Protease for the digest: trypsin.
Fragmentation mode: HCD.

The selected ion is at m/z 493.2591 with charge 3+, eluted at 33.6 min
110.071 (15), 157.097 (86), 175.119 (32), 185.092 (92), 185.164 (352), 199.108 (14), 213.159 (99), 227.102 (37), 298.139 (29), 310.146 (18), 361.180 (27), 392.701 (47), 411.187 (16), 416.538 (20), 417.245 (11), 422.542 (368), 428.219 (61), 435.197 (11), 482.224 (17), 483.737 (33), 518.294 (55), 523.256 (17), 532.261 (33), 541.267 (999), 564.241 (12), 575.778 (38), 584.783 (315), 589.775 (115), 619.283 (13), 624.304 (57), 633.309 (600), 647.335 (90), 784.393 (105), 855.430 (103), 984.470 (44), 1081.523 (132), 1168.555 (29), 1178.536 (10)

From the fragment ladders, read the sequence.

The precursor is at m/z 493.2591, its charge is 3+, and its neutral mass is 1476.755 Da.

y-ion ladder, read starting at the C-terminus, from H2O plus a proton (19.018):
y1 175.119: +156.101 = R
y3 417.245: +242.126 = perhaps E + L/I, or K + N (order unknown)
y4 518.294: +101.049 = T
y5 647.335: +129.041 = E
y6 784.393: +137.058 = H
y7 855.430: +71.037 = A
y8 984.470: +129.040 = E
y9 1081.523: +97.053 = P
y10 1168.555: +87.032 = S
Difference between MH+ and the last y ion: 309.21 = a stretch that the mass alone does not identify

What the steps support is (309.21 Da)SPEAHET(242.126 Da)R; they leave the rest open.

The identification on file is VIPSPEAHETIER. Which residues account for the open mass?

Gap 309.21 -> VIP (309.205)
Gap 242.126 -> IE (242.127)
Peptide mass: 1476.757 Da (calculated).

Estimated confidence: confident, 99%
Peak labels:
- 110.071: imm. H
- 157.097: int(PS-CO)
- 175.119: y1+
- 185.092: int(PS)
- 185.164: a2+
- 199.108: int(PE-CO)
- 213.159: b2+
- 227.102: int(PE)
- 298.139: int(PEA)
- 392.701: y6++
- 411.187: int(PSPE)
- 417.245: y3+
- 422.542: y11+++
- 428.219: y7++
- 435.197: int(PEAH)
- 482.224: int(PSPEA)
- 483.737: y8-H2O++
- 518.294: y4+
- 532.261: y9-H2O++
- 541.267: y9++
- 564.241: int(PEAHE)
- 575.778: y10-H2O++
- 584.783: y10++
- 619.283: int(PSPEAH)
- 624.304: y11-H2O++
- 633.309: y11++
- 647.335: y5+
- 784.393: y6+
- 855.430: y7+
- 984.470: y8+
- 1081.523: y9+
- 1168.555: y10+